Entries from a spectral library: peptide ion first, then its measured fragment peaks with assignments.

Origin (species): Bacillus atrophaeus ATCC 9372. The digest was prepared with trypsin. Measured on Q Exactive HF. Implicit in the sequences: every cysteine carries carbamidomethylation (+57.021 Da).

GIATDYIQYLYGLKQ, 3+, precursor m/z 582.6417
129.102:94.9 130.050:13.8[y1-NH3] 130.086:4.8 136.075:100.0[imm Y] 136.087:6.4
143.118:99.9[a2] 147.076:17.0[y1] 147.112:7.6 157.134:8.0[IA-CO internal] 171.112:36.3[b2]
173.093:4.6[AT internal] 173.128:16.5 175.119:8.9 185.128:5.7[IA internal] 199.181:6.2
215.139:5.1 221.092:6.5[YG internal] 242.148:16.5[b3] 242.186:11.6[LK internal] 249.160:17.6[YI-CO internal]
251.102:5.9[DY-CO internal] 258.143:6.0[y2-NH3] 270.108:12.8[ATD-H2O internal] 274.189:4.4 275.170:44.3[y2]
277.154:9.0[YI internal] 279.099:5.9[DY internal] 288.119:12.9[ATD internal] 292.129:4.1[QY internal] 299.208:5.4[GLK internal]
304.676:4.2[y5^2] 334.175:13.5[LYG internal] 380.144:8.3[TDY internal] 388.251:5.3[y3] 405.214:10.0[YIQ internal]
419.268:5.8 423.187:13.8 440.213:6.7[b5-H2O] 445.275:34.9[y4] 451.181:9.6[ATDY internal]
462.273:9.3 483.176:4.6 497.239:5.2[YLYG internal] 497.769:5.6 564.264:5.3
603.275:7.5[b6-H2O] 608.344:51.5[y5] 610.327:9.3 621.284:12.8[b6] 692.322:5.4
706.373:5.2[a7] 716.367:7.8[b7-H2O] 721.429:16.6[y6] 734.368:5.3[b7] 738.394:4.3
842.338:5.2 844.421:6.7[b8-H2O] 855.380:4.9 862.430:6.0[b8] 884.482:28.2[y7]
950.429:4.1 995.513:7.1[y8-NH3] 1012.536:11.4[y8] 1125.618:6.9[y9]
How sure: secure, 99%

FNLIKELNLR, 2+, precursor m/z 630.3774
101.071:2.1 110.071:2.7 120.081:38.1[imm F] 129.102:18.4 130.065:1.8
130.087:1.8 136.075:3.3 147.112:3.1 157.133:1.8 158.093:1.9[y1-NH3]
159.091:2.9 175.119:12.9[y1] 185.128:1.9 186.123:2.5 199.180:7.4[LI-CO internal]
200.140:5.3[NL-CO internal] 204.134:2.3 217.097:7.8 227.175:2.0[LI internal] 228.134:6.3[NL internal]
234.123:4.4[a2] 242.186:2.8[IK internal] 244.166:1.9 245.092:7.5[b2-NH3] 262.118:100.0[b2]
288.202:4.2[y2] 330.181:3.8 341.219:2.9[NLI internal] 347.209:3.2[a3] 357.187:2.6[b3-H2O]
375.202:51.8[b3] 378.225:2.4[y6-NH3^2] 386.736:9.1[y6^2] 390.212:2.4 402.243:7.6[y3]
443.272:9.9 443.782:2.3 460.292:4.0[a4] 488.286:3.2[b4] 499.819:11.8[y8^2]
515.329:19.7[y4] 548.320:2.5 548.832:2.2 556.840:13.0[y9^2] 562.327:3.2
572.342:2.3 603.348:2.6 607.771:2.4 613.341:2.0 621.867:5.8[precursor-NH3^2]
626.364:2.2[y5-H2O] 627.355:1.7 644.371:49.0[y5] 745.417:2.5[b6] 755.444:4.9[y6-NH3]
772.466:95.1[y6] 788.429:2.1 868.527:1.6[y7-NH3] 885.550:54.2[y7] 895.527:2.6
982.605:1.9 998.638:18.8[y8] 1112.672:2.1[y9] 1123.646:2.9
How sure: secure, 99%